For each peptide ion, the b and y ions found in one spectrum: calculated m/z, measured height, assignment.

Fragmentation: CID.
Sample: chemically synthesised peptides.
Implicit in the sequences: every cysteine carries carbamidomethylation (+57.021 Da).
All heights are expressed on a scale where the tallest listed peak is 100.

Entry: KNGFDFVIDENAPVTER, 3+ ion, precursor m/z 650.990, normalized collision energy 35
243.145; 2 b2
301.169; 19 y5²⁺
304.162; 4 y2
336.687; 3 y6²⁺
393.709; 2 y7²⁺
404.703; 4 b7²⁺
405.209; 17 y3
447.235; 4 b4
458.230; 2 y8²⁺
461.245; 9 b8²⁺
504.278; 7 y4
515.744; 7 y9²⁺
518.759; 9 b9²⁺
562.262; 3 b5
572.286; 16 y10²⁺
583.280; 24 b10²⁺
601.330; 100 y5
621.820; 9 y11²⁺
640.301; 13 b11²⁺
672.367; 20 y6
675.820; 59 b12²⁺
695.354; 1 y12²⁺
709.330; 8 b6
724.346; 10 b13²⁺
752.868; 3 y13²⁺
773.880; 9 b14²⁺
786.410; 25 y7
808.399; 35 b7
824.404; 5 b15²⁺
826.402; 3 y14²⁺
854.912; 3 y15²⁺
888.926; 5 b16²⁺
915.453; 6 y8
921.483; 13 b8
1030.480; 9 y9
1036.510; 4 b9
1143.564; 1 y10
1165.552; 2 b10
1350.632; 4 b12

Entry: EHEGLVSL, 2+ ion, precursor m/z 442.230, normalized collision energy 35
132.102; 10 y1
219.134; 82 y2
267.109; 2 b2
318.202; 10 y3
376.682; 11 b7²⁺
377.708; 5 y7²⁺
566.257; 16 b5
617.350; 2 y6
665.325; 100 b6
752.357; 36 b7

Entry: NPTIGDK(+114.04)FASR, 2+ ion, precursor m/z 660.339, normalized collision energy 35
212.103; 5 b2
262.151; 8 y2
313.151; 5 b3
333.188; 7 y3
426.235; 5 b4
447.725; 8 y7²⁺
480.257; 13 y4
483.256; 2 b5
504.267; 5 y8²⁺
554.791; 47 y9²⁺
573.283; 1 b10²⁺
598.283; 8 b6
603.317; 75 y10²⁺
722.394; 17 y5
837.421; 13 y6
840.421; 6 b7
894.443; 100 y7
987.489; 4 b8
1007.527; 27 y8
1058.526; 8 b9
1108.575; 10 y9
1145.559; 4 b10

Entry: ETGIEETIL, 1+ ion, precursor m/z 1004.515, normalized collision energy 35
530.246; 7 b5
659.288; 11 b6
760.336; 20 b7
873.420; 100 b8

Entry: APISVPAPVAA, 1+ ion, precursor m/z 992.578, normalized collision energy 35
357.213; 18 y4
468.282; 5 b5
525.303; 100 y6
624.372; 5 y7
636.372; 10 b7
711.404; 4 y8
832.493; 12 b9
903.530; 18 b10
921.540; 1 y10

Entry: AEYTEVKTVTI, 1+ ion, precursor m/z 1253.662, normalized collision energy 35
364.150; 1 b3
465.198; 1 b4
561.361; 14 y5
594.241; 14 b5
660.429; 9 y6
693.309; 31 b6
789.472; 1 y7
821.404; 18 b7
890.519; 1 y8
922.452; 54 b8
1021.520; 100 b9
1053.583; 5 y9
1122.568; 36 b10